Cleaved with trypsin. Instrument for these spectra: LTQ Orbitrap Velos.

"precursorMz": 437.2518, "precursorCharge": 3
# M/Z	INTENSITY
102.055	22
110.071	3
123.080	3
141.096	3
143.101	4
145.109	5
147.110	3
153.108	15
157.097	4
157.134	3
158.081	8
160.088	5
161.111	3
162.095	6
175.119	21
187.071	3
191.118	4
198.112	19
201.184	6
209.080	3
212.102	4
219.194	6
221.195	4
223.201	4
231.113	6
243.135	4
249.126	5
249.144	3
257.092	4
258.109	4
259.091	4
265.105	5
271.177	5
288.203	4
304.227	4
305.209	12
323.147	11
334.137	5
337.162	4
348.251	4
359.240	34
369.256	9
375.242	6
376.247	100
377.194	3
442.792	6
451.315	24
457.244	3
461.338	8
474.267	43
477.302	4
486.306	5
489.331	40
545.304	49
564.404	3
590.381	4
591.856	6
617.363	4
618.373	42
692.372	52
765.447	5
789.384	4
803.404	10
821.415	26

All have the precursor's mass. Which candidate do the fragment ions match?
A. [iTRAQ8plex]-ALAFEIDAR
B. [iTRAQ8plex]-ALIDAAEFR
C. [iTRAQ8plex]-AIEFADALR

Answer C: [iTRAQ8plex]-AIEFADALR. In terms of matched b and y ions, the counts are 5 for A, 4 for B and 11 for C.

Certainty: 99%
Ion assignments: 376.247 b1, 692.372 y6, 545.304 y5, 474.267 y4, 618.373 b3, 489.331 b2, 359.240 y3, 821.415 y7, 102.055 imm. E, 175.119 y1, 803.404 y7-H2O, 461.338 a2, 271.177 y2-NH3, 334.137 internal FAD, 765.447 b4, 288.203 y2, 590.381 a3, 258.109 internal ADA, 348.251 a1, 243.135 internal IE, 457.244 y4-NH3, 187.071 internal AD